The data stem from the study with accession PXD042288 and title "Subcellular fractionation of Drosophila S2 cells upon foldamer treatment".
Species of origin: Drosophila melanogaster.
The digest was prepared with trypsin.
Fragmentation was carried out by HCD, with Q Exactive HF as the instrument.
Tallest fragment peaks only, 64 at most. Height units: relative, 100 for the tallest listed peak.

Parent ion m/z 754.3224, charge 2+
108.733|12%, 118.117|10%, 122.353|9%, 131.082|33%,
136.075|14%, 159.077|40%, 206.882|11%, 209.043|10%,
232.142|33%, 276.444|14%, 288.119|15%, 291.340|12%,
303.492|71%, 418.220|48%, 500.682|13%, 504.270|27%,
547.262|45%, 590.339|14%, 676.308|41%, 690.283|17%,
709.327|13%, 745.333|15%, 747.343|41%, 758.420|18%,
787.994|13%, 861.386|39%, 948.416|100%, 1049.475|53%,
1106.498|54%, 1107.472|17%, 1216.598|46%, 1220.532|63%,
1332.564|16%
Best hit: SAENGTSNAEEWGR
ID confidence: 99%
Molecular formula: C60H90N20O26; Calculated mass: 1506.6335 Da; Share of listed intensity explained: 64%; Bonds covered: 11 of 13; From protein: dynamin GTPase (Drp1, Q8IHG0); Taxon: Drosophila melanogaster
Marked peaks: 232.142 (y2) | 418.220 (y3) | 547.262 (y4) | 676.308 (y5) | 747.343 (y6) | 861.386 (y7) | 948.416 (y8) | 1049.475 (y9) | 1106.498 (y10) | 1220.532 (y11) | 159.077 (b2) | 288.119 (b3) | 1332.564 (y12-NH3) | 131.082 (a2)